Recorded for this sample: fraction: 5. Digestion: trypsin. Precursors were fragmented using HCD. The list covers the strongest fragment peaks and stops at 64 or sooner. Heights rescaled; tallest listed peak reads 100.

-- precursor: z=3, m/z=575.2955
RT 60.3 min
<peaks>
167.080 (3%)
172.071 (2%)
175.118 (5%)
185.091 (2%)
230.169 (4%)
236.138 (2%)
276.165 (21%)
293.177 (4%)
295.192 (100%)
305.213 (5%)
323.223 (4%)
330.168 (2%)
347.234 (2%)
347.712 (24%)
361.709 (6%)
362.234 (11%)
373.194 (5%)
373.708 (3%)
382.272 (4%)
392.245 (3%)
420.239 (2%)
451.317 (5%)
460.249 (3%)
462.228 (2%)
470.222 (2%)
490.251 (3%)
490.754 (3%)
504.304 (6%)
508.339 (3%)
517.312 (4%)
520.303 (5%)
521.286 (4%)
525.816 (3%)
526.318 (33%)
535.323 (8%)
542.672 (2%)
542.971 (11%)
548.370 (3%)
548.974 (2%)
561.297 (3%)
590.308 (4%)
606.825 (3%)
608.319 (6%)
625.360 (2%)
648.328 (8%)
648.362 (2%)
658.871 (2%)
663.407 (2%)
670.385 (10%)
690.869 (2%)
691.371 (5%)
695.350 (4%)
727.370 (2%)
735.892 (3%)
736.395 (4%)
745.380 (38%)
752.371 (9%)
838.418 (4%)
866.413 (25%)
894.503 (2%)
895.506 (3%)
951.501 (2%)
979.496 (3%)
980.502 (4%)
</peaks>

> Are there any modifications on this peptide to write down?
Yes. The peptide carries the following: a TMTpro tag on the N-terminus.

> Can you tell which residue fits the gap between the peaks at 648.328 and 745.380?
Observed difference: 97.052. Matching residue: proline (P). Residue mass: 97.053.

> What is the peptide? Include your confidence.
(tmtpro)-SESSGNLPSVADTR - very strong

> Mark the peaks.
{"745.38": "y(7)", "866.41": "b(6)", "276.17": "y(2)", "752.37": "b(5)", "648.33": "y(6)", "608.32": "b(3)", "305.21": "cleaved tag", "175.12": "y(1)", "373.19": "y(7)++", "521.29": "b(2)", "590.31": "b(3)-H2O", "980.50": "b(7) 13C", "695.35": "b(4)", "838.42": "a(6)", "979.50": "b(7)", "561.30": "y(5)", "392.25": "b(1)", "462.23": "y(4)", "727.37": "y(7)-H2O", "470.22": "internal-PSVAD", "951.50": "a(7)"}

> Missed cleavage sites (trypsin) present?
Zero missed sites.

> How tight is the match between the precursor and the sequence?
The computed m/z is 575.2976; the error is therefore -3.6 ppm.

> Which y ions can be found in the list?
y1, y2, y4, y5, y6 and y7.

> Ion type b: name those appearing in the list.
b1, b2, b3, b4, b5, b6 and b7.